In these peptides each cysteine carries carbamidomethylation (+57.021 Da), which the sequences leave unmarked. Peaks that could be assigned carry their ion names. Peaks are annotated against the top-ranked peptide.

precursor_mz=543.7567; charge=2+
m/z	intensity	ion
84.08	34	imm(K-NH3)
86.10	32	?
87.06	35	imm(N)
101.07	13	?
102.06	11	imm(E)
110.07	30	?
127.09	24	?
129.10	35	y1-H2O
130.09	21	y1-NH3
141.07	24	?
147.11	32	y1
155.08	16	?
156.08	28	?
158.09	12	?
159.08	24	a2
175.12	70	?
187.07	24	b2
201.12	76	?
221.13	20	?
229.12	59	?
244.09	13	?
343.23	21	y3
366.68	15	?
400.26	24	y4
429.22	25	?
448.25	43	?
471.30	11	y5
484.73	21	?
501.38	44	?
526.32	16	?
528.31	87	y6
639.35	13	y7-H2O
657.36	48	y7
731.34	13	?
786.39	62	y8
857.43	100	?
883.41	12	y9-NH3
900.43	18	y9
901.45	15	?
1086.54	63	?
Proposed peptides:
* ADNEEGAGPVK [99%]
Mods: none | Elemental formula: C44H71N13O19 | Calculated mass: 1085.4989 Da | Precursor error: -0.1 ppm | Matched intensity: 40% | Backbone bonds with an ion: 8 of 10 | Measured neutral mass: 1085.499 Da | Stretches of unproven order: A1-D2, P9-V10

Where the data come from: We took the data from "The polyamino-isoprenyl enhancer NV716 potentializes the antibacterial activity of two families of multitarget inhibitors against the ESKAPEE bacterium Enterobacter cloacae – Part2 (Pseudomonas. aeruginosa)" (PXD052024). This sample is of Pseudomonas aeruginosa BWHPSA046 origin. Recorded for this sample: strain: PAO1; material: total cell lysate; extract: streptavidin enrichment of desthiobiotin-clicked proteins. Proteins were subjected to digestion with trypsin. The mass spectrometer used for acquisition was Q Exactive Plus. The peak lists were processed by MaxQuant, which moves fragments of known charge to their 1+ m/z.